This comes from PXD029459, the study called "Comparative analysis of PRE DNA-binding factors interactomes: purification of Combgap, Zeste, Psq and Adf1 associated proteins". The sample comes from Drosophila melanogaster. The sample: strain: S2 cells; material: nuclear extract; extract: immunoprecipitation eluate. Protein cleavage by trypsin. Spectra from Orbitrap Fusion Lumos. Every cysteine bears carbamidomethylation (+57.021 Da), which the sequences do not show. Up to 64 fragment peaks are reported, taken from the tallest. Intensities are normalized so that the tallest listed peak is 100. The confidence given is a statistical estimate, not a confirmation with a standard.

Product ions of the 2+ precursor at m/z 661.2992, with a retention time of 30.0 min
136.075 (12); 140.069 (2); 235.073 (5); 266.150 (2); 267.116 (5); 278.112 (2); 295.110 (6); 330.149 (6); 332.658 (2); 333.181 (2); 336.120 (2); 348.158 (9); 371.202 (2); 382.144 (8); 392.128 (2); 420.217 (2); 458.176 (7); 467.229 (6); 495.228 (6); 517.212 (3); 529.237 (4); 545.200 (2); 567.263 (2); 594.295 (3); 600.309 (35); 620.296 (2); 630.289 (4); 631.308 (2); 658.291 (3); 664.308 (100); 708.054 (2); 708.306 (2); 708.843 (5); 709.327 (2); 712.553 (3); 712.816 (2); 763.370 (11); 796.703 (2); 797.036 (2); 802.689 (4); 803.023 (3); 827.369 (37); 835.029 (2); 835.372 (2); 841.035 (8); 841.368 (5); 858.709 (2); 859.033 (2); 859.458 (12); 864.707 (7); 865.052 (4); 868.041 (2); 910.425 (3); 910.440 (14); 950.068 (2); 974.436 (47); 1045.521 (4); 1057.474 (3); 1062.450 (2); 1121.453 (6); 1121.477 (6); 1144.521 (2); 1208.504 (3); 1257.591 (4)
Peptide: LSM(+15.99)FYPM(+15.99)STGR
Match probability: 0.99
Could also be: none in contention
Modified residues: oxidation on M3 and oxidation on M7
Molecular formula: C57H88N14O18S2
Precursor mass error: -0.3 ppm
Bonds covered: 7 of 10
Assignments: 136.075 imm. Y, 235.073 internal-SM(+15.99), 267.116 internal-M(+15.99)F-CO, 295.110 internal-M(+15.99)F, 330.149 b3-H2O, 332.658 y6++, 336.120 internal-M(+15.99)ST, 348.158 b3, 382.144 internal-SM(+15.99)F, 420.217 y4, 458.176 internal-M(+15.99)FY, 467.229 a4, 495.228 b4, 567.263 y5, 594.295 b5-CH4SO, 600.309 y6-CH4SO, 658.291 b5, 664.308 y6, 763.370 y7-CH4SO, 827.369 y7, 910.440 y8-CH4SO, 974.436 y8, 1057.474 y9-CH4SO, 1121.477 y9, 1208.504 y10